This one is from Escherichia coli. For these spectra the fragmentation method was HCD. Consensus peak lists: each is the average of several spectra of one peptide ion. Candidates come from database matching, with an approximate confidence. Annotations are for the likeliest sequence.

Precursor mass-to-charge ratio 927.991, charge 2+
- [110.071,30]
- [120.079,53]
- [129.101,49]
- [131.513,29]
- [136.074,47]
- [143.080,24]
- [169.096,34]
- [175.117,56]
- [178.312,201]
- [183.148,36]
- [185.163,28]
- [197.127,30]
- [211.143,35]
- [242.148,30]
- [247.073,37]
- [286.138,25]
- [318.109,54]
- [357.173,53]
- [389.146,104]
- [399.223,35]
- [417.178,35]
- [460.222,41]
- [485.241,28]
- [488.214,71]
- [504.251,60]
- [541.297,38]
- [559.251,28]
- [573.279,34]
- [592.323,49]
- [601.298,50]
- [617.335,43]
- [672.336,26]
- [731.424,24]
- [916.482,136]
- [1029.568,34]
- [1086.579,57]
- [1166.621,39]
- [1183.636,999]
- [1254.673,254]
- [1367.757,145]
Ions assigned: y1 +R at 175.117; y5 at 504.251; y6 +I at 617.335; y9 +GEI at 916.482; y10 +I at 1029.568; y11 +G at 1086.579; y12 +P at 1183.636; y12^2+ at 592.323; y13 +A at 1254.673; y14 +L at 1367.757; b2 +AA at 143.080; b4 +MD at 389.146; b5 +V at 488.214; b6 +L at 601.298; b7 +A at 672.336; y12-17 at 1166.621; a5 at 460.222; AP internal at 169.096; MD internal at 247.073; AMD internal at 318.109; GIGE internal at 357.173; DVLA internal at 399.223; AMDV internal at 417.178
Rank 1: AAMDVLAPGIGEIIGGSQR (firm, 99%)
Modifications: none
Molecular formula: C79H135N23O26S
Monoisotopic mass: 1853.9669 Da
Matched intensity: 77%
Backbone bonds with an ion: 11 of 18
Species: Escherichia coli
Order not shown by the fragments: M3-D4, G11-I13, G15-Q18